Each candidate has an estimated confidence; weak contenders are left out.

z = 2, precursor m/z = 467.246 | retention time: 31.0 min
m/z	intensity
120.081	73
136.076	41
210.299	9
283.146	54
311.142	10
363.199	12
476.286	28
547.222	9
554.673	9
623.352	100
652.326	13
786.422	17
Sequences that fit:
* FYFLSTR, probability 99%
Mods: none | Calculated monoisotopic mass: 932.4756 Da | Explained intensity: 89% | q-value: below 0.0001 | Neutral mass: 932.477 Da
Peak annotations:
120.081	73	F immonium
136.076	41	Y immonium
210.299	9	none
283.146	54	a2
311.142	10	b2
363.199	12	y3
476.286	28	y4
547.222	9	none
554.673	9	none
623.352	100	y5
652.326	13	none
786.422	17	y6

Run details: The biological material was derived from Desulfofundulus sp. TPOSR. Experimental condition: strain: TPOSR (DSM 110707); genome: GCF_011393055.1; material: cells; treatment: lactate (20 mM) as electron donor; time: mid-exponential phase. Digestion of the proteins employed trypsin. The fragmentation method was HCD, and the measurements were made on Orbitrap Exploris 480.